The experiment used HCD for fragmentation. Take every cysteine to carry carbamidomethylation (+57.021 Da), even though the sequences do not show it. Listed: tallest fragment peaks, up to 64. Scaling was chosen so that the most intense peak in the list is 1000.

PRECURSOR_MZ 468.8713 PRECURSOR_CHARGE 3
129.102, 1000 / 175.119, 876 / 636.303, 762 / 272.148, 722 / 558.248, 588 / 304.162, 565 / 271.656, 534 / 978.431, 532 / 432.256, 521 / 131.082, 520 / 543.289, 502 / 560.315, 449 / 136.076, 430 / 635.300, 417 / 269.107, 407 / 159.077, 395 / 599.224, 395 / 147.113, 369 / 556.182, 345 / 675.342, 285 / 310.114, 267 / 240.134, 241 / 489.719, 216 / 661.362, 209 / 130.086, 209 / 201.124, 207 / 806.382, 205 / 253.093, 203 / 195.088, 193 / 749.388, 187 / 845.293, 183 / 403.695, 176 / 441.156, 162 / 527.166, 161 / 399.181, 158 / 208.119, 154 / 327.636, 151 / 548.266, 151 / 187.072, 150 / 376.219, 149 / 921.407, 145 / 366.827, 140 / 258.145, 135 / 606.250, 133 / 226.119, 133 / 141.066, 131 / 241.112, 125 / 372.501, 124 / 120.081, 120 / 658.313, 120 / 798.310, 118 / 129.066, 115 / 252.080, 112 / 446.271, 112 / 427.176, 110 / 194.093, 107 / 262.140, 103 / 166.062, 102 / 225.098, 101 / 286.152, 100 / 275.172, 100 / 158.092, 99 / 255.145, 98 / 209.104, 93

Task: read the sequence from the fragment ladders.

The precursor is at m/z 468.8713, its charge is 3+, and its neutral mass is 1403.592 Da.

We read the y series from the C-terminus, starting from water plus a proton (19.018):
y1 175.119: +156.101 = R
y2 304.162: +129.043 = E
y3 432.256: +128.094 = K
y4 560.315: +128.059 = Q
y5 675.342: +115.027 = D
y6 806.382: +131.040 = M
y7 921.407: +115.025 = D
y8 978.431: +57.024 = G
Interval from the last y ion to the full peptide (MH+): 426.17 = an open gap

b series, reading in from the N-terminus, initial value a proton (1.007):
b2 159.077: +158.070 = tentatively A + S, or G + T, order unknown
b4 427.176: +268.099 = tentatively H + M, order unknown
b6 599.224: +172.048 = tentatively D + G, order unknown
b8 845.293: +246.069 = tentatively D + M, order unknown

Partial sequence: [158.070][268.099]GDMDQKER.

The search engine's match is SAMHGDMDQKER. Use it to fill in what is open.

158.070 Da is SA, whose residues add up to 158.069.
268.099 Da is MH, whose residues add up to 268.099.
The whole peptide comes to 1403.592 Da, against 1403.592 measured.

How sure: 99%
Peak labels:
mz,ion
131.082,a2
141.066,b2-H2O
158.092,y1-NH3
159.077,b2
175.119,y1
195.088,internal HG
208.119,y3-NH3++
240.134,internal KE-H2O
241.112,internal MH-CO
258.145,internal KE
269.107,internal MH
271.656,y4-H2O++
272.148,y4-NH3++
286.152,y2-H2O
304.162,y2
310.114,internal HGD
372.501,y9+++
399.181,a4
403.695,y6++
427.176,b4
432.256,y3
441.156,internal MHGD
489.719,y8++
543.289,y4-NH3
558.248,y9++
560.315,y4
599.224,b6
658.313,y5-NH3
675.342,y5
806.382,y6
845.293,b8
921.407,y7
978.431,y8